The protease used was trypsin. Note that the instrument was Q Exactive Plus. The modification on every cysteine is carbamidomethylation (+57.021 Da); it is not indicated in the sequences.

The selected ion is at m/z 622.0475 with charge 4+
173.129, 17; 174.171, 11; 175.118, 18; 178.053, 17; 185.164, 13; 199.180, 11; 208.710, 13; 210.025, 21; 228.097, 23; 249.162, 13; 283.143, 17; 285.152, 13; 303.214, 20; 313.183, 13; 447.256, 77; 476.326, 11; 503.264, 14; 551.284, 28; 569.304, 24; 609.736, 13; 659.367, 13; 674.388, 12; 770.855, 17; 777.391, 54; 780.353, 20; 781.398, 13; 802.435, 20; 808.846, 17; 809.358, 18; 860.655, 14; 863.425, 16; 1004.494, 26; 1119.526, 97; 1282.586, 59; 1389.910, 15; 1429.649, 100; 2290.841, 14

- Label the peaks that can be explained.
  y1+ +R 175.118 | y2+ +K 303.214 | y5+ +EIE 674.388 | y6+ +Q 802.435 | y8+ +SD 1004.494 | y9+ +D 1119.526 | y10+ +Y 1282.586 | y11+ +F 1429.649 | b3+ +QLA 313.183 | b5+ +QQ 569.304 | y12-H2O++ 770.855 | b5-H2O+ 551.284

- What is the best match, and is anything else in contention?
  QLAQQLNMEFYDSDQEIEKR [99%]